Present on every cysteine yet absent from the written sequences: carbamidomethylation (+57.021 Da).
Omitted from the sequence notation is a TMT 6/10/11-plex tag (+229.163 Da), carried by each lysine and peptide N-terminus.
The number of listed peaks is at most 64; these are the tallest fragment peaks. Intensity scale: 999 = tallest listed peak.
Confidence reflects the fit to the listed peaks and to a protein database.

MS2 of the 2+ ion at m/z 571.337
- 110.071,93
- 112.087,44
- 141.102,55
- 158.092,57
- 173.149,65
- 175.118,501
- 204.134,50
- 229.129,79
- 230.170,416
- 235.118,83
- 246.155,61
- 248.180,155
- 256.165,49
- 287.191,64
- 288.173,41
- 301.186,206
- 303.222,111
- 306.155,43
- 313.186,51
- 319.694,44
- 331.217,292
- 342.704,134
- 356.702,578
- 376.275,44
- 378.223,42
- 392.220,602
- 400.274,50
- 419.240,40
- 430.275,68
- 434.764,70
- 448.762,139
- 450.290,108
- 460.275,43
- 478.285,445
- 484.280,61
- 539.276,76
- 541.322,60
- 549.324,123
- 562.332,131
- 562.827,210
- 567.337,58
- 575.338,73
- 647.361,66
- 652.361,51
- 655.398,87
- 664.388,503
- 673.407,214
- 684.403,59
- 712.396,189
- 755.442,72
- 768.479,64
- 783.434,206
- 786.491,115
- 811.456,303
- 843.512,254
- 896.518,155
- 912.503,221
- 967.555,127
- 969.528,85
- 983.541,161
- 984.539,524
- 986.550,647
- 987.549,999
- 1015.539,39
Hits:
  TFPHAIAR (prob. 99%)
Modified residues: only the fixed ones
Theoretical neutral mass: 1140.6607 Da
Share of listed intensity explained: 56%
Bond coverage: 7 of 7
Protein's organism: Chaetomium thermophilum
Measured neutral mass: 1140.659 Da
Fragment matches: 175.118 -> y1; 246.155 -> y2; 430.275 -> y4; 567.337 -> y5; 664.388 -> y6; 811.456 -> y7; 331.217 -> b1; 478.285 -> b2; 575.338 -> b3; 712.396 -> b4; 356.702 -> b4++; 783.434 -> b5; 392.220 -> b5++; 896.518 -> b6; 448.762 -> b6++; 967.555 -> b7; 484.280 -> b7++; 158.092 -> y1-NH3; 229.129 -> y2-NH3; 647.361 -> y6-NH3; 460.275 -> b2-H2O; 303.222 -> a1; 450.290 -> a2; 684.403 -> a4; 755.442 -> a5; 562.332 -> prec-H2O++; 562.827 -> prec-NH3++; 235.118 -> int(PH); 256.165 -> int(AIA); 306.155 -> int(PHA); 419.240 -> int(PHAI); 110.071 -> imm. H; 112.087 -> imm. R-NH3; 230.170 -> intact tag

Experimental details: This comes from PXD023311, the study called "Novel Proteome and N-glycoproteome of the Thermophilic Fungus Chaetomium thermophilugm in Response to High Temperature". The biological material was derived from Thermochaetoides thermophila. Recorded for this sample: strain: CGMCC 3.17990; material: mycelium; medium: CCM medium; time: 3 days growth; temperature: 30, 50 and 55 °C mixed in one TMT set; fraction: 8. Digested with trypsin. These are HCD spectra acquired on Q Exactive Plus.